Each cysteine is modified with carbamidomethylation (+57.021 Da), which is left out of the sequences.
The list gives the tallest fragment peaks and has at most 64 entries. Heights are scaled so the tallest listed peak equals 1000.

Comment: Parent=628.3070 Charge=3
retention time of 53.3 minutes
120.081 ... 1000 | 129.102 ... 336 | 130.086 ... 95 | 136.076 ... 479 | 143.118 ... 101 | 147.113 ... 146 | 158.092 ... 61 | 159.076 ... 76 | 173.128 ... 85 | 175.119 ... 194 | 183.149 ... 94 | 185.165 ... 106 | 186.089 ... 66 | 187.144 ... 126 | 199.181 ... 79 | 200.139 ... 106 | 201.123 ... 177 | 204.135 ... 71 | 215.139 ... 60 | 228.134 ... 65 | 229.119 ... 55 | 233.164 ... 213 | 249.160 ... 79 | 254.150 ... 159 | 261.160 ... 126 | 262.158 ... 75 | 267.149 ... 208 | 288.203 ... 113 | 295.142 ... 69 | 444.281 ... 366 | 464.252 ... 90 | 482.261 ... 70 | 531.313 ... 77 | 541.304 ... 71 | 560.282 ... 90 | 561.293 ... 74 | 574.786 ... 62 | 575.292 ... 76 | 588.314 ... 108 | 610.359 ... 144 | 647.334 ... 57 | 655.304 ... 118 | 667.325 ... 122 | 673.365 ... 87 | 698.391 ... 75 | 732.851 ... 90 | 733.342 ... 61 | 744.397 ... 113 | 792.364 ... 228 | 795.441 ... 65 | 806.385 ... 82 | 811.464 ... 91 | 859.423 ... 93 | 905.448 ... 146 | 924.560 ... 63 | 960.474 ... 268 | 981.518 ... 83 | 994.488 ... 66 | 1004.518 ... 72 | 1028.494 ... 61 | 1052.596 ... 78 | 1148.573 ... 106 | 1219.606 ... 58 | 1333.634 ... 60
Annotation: 175.12: y1 | 655.30: y5 | 905.45: y7 | 1004.52: y8 | 1148.57: y10 | 574.79: y10++ | 1219.61: y11 | 1333.63: y12 | 667.33: y12++ | 732.85: y13++ | 806.39: y14++ | 159.08: b2 | 792.36: b8 | 158.09: y1-NH3 | 254.15: b3-H2O | 960.47: b10-H2O | 173.13: internal-SL-CO | 186.09: internal-NA | 201.12: internal-SL | 233.16: internal-LF-CO | 261.16: internal-LF | 120.08: immonium F | 136.08: immonium Y | 575.29: y10++ isotope
Peptide: ASLFMNAGSVIHYTESR - firm, 99%
PTMs: none
Molecular formula: C82H127N23O26S
Theoretical neutral mass: 1881.9043 Da
Precursor error: -2.7 ppm
Intensity explained: 50%
Backbone bonds with an ion: 11 of 16
Measured neutral mass: 1881.899 Da

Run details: The sample: organism: Metallosphaera javensis and Candidatus Micrarchaeota ARM-1; material: whole cells; treatment: co-culture with symbiont ARM-1. Digestion protease: trypsin. Fragmentation by HCD; spectra measured on Orbitrap Exploris 480.